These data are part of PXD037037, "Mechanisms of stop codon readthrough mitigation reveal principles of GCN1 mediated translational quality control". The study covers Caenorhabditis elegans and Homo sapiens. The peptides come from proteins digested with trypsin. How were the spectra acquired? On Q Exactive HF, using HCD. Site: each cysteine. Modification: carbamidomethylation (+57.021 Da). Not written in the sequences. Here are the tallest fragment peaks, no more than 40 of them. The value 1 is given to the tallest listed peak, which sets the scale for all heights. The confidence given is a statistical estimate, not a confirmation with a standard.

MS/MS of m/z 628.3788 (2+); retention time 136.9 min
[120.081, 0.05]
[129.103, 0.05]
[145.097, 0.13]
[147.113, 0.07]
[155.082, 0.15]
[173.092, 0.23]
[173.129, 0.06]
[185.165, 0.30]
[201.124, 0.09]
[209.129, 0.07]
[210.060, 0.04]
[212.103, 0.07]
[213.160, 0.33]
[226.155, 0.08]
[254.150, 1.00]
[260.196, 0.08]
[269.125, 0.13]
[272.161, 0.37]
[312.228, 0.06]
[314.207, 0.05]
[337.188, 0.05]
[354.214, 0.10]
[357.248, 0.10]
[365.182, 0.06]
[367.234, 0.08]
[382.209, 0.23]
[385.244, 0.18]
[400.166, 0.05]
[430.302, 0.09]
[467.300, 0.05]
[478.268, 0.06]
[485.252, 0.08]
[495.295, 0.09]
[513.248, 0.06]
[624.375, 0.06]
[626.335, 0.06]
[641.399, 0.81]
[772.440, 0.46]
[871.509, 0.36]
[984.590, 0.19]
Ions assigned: 254.150: b3-H2O | 641.399: y6 | 772.440: y7 | 272.161: b3 | 871.509: y8 | 213.160: int(VL) | 185.165: int(VL-CO) | 382.209: int(PNGL) | 173.092: b2 | 984.590: y9 | 385.244: b4 | 155.082: b2-H2O | 269.125: int(PNG) | 145.097: a2 | 357.248: a4 | 495.295: int(PNGLL) | 430.302: y4 | 201.124: int(TV) | 367.234: b4-H2O | 260.196: y2 | 212.103: int(PN) | 147.113: y1 | 173.129: int(TV-CO) | 312.228: int(VLV) | 624.375: y6-NH3 | 314.207: int(TVL) | 129.103: y1-H2O | 400.166: int(MPNG)
Leading candidate: ATVLVMPNGLLK (confident)
Modified residues: none
Elemental formula: C57H102N14O15S
Calculated mass: 1254.7370 Da
Explained intensity: 88%
Bond coverage: 8 of 11
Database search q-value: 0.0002
Protein: Peptidase M24 domain-containing protein (CELE_W08E12.7, Q9N5B3)
Organism: Caenorhabditis elegans